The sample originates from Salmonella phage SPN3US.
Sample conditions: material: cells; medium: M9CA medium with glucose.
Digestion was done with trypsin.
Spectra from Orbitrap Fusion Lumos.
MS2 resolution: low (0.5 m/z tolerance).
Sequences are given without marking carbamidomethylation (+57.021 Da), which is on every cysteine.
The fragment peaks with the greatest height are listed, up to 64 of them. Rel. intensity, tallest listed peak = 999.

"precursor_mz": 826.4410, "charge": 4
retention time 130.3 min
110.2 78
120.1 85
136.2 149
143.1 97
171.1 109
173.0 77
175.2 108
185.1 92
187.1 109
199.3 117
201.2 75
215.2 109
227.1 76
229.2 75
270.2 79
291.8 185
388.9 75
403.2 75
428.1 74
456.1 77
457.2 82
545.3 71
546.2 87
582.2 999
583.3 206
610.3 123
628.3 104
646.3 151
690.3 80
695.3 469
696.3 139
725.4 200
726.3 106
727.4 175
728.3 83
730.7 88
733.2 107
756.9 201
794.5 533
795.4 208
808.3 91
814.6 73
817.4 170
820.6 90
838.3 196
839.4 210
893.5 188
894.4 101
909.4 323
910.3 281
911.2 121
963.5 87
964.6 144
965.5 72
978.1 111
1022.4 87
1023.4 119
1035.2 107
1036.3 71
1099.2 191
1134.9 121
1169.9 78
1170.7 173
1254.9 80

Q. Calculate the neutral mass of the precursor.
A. Multiplying (m/z − 1.00728) by 4 gives a neutral mass of 3301.735 Da.

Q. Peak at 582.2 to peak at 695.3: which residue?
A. The two peaks differ by 113.1; this matches leucine or isoleucine (L/I), residue mass 113.1.

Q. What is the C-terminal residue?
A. Arginine (R).

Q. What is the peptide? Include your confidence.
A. {"LTQNPVLVHDDELIHETLEAAAVVLPYFR": "high, 99%"}

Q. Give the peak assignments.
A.
| m/z | ion |
|---|---|
| 110.2 | imm H |
| 120.1 | imm F |
| 136.2 | imm Y |
| 175.2 | y(1) |
| 187.1 | a(2) |
| 215.2 | b(2) |
| 229.2 | b(4)++ |
| 291.8 | y(4)++ |
| 457.2 | b(4) |
| 582.2 | y(4) |
| 583.3 | y(4) M+1 |
| 695.3 | y(5) |
| 696.3 | y(5) M+1 |
| 725.4 | y(13)++ |
| 733.2 | b(19)+++ |
| 756.9 | b(20)+++ |
| 794.5 | y(6) |
| 795.4 | y(6) M+1 |
| 893.5 | y(7) |
| 894.4 | y(7) M+1 |
| 964.6 | y(8) |
| 965.5 | y(8) M+1 |
| 978.1 | b(17)++ |
| 1099.2 | b(19)++ |
| 1134.9 | b(20)++ |
| 1169.9 | b(21)++ |